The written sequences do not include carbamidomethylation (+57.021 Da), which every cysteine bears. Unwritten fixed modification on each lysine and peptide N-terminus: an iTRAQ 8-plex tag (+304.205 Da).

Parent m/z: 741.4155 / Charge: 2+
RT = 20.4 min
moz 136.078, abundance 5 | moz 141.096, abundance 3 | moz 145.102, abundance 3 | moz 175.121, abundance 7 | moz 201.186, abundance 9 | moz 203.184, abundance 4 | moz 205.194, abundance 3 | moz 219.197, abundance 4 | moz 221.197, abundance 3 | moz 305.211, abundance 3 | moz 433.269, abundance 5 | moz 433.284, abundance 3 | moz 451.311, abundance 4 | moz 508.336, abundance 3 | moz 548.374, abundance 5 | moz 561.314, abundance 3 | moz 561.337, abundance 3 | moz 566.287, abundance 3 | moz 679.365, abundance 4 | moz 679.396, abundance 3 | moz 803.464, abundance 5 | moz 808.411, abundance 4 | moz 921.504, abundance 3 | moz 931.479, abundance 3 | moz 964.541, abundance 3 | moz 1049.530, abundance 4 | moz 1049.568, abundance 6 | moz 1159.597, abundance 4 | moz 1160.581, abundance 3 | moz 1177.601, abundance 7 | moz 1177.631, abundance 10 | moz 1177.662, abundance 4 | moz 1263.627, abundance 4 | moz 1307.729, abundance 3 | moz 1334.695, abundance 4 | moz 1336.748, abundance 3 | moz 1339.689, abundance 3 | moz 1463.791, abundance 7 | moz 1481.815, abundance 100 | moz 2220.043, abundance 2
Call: QQLELYVER
ID confidence: 0.99
Alternatives: none found
PTMs: only the fixed ones | Calculated mass: 1480.8192 Da | Mass error: -1.9 ppm | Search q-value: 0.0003 | Taxon: Arachis hypogaea | Observed mass: 1480.816 Da
Assigned peaks:
moz 136.078, abundance 5, id imm(Y) | moz 141.096, abundance 3, id ? | moz 145.102, abundance 3, id ? | moz 175.121, abundance 7, id y1 | moz 201.186, abundance 9, id ? | moz 203.184, abundance 4, id ? | moz 205.194, abundance 3, id ? | moz 219.197, abundance 4, id ? | moz 221.197, abundance 3, id ? | moz 305.211, abundance 3, id intact tag | moz 433.269, abundance 5, id b1 | moz 433.284, abundance 3, id ? | moz 451.311, abundance 4, id ? | moz 508.336, abundance 3, id ? | moz 548.374, abundance 5, id ? | moz 561.314, abundance 3, id ? | moz 561.337, abundance 3, id b2 | moz 566.287, abundance 3, id y4 | moz 679.365, abundance 4, id y5 | moz 679.396, abundance 3, id ? | moz 803.464, abundance 5, id b4 | moz 808.411, abundance 4, id y6 | moz 921.504, abundance 3, id y7 | moz 931.479, abundance 3, id ? | moz 964.541, abundance 3, id ? | moz 1049.530, abundance 4, id ? | moz 1049.568, abundance 6, id y8 | moz 1159.597, abundance 4, id ? | moz 1160.581, abundance 3, id ? | moz 1177.601, abundance 7, id ? | moz 1177.631, abundance 10, id ? | moz 1177.662, abundance 4, id ? | moz 1263.627, abundance 4, id ? | moz 1307.729, abundance 3, id b8 | moz 1334.695, abundance 4, id ? | moz 1336.748, abundance 3, id ? | moz 1339.689, abundance 3, id ? | moz 1463.791, abundance 7, id ? | moz 1481.815, abundance 100, id ? | moz 2220.043, abundance 2, id ?

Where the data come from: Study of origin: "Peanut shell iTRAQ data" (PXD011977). Sample species: Arachis hypogaea. The sample: run type: fraction series; material: shell; extract: high-pH reversed-phase peptide fraction; itraq channels: mixed treatment conditions. The sample was digested using trypsin. The instrument in this experiment was TripleTOF 5600.